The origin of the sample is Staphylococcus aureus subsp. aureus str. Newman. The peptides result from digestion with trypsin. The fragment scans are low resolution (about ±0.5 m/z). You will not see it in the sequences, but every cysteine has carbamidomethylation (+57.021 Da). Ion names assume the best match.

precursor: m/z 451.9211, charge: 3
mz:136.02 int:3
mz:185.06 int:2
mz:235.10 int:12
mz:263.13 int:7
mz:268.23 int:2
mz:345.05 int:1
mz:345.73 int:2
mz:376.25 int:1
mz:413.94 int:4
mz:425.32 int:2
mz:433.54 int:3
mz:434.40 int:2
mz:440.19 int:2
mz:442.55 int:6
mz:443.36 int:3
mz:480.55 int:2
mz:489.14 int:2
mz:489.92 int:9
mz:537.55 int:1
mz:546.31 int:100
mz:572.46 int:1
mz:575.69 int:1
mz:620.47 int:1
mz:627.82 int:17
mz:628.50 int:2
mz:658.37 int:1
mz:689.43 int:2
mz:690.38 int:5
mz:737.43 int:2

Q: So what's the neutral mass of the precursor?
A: 1352.741 Da, calculated as (m/z − 1.00728) × 3.

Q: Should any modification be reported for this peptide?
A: Yes, the peptide carries a heavy SILAC label on K10 and a heavy SILAC label on R11.

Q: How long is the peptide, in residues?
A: Its length is 11 residues.

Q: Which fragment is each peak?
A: imm Y at 136.02, y1 at 185.06, a2 at 235.10, b2 at 263.13, y7^2 at 425.32, y8^2 at 489.92, y9^2 at 546.31, y10^2 at 627.82

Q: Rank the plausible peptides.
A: VYLENSDLVK[Label:13C(6)15N(2)]R[Label:13C(6)15N(4)]
Confidence: secure, 99%

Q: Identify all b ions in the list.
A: b2.

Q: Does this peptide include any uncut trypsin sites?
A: The peptide contains none.

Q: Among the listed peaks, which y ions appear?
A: y1, y7, y8, y9 and y10.

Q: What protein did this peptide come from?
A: Urease accessory protein UreE (ureE, A6QJD1), residues 25 to 35.